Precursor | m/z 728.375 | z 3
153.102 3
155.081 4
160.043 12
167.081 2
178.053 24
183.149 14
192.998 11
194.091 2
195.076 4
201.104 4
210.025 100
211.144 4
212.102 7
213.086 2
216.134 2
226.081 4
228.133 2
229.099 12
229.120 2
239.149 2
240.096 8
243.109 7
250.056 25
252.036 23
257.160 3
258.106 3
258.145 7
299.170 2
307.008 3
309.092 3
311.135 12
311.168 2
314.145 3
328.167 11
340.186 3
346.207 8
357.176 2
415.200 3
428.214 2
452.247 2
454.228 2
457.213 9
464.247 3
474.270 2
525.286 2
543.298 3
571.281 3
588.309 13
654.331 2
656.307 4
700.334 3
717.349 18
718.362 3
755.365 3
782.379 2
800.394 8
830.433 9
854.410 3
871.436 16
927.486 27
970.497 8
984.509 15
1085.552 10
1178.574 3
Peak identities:
- y3 +AQK, 346.207
- y4 +Q, 474.270
- y5 +N, 588.309
- y6 +E, 717.349
- y7 +L, 830.433
- y8 +P, 927.486
- y8++, 464.247
- y9 +G, 984.509
- y10 +T, 1085.552
- b2 +KS, 216.134
- b5 +PMV, 543.298
- b7 +EQ, 800.394
- b8 +A, 871.436
- b9 +V, 970.497
- y2-H2O, 257.160
- y2-NH3, 258.145
- y4-NH3++, 229.120
- y5-NH3, 571.281
- y6-NH3, 700.334
- b5-H2O, 525.286
- b6-H2O, 654.331
- b7-H2O, 782.379
- b8-NH3, 854.410
- internal-QAV, 299.170
- internal-NQA, 314.145
- internal-PMV, 328.167
- internal-PLE, 340.186
- internal-VEQ, 357.176
- internal-SPMV, 415.200
- internal-VEQA, 428.214
- internal-PLEN, 454.228
- internal-PMVE, 457.213
- internal-PMVEQA, 656.307
Hits:
* KSPMVEQAVQTGPLENQAQK: 99%
Molecular formula: C92H155N27O32S
Calculated monoisotopic mass: 2182.1052 Da
Cleavages seen: 13 of 19
Order not shown by the fragments: K1-S2, P3-V5, E6-Q7, A18-K20

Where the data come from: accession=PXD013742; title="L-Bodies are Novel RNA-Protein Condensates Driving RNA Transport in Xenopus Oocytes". The sample is from Xenopus laevis. Sample conditions: material: oocyte lysate, cross-linked, size-exclusion void-volume fractions; time: stage II oocyte. Digestion was done with trypsin. Mass spectrometer used: Q Exactive.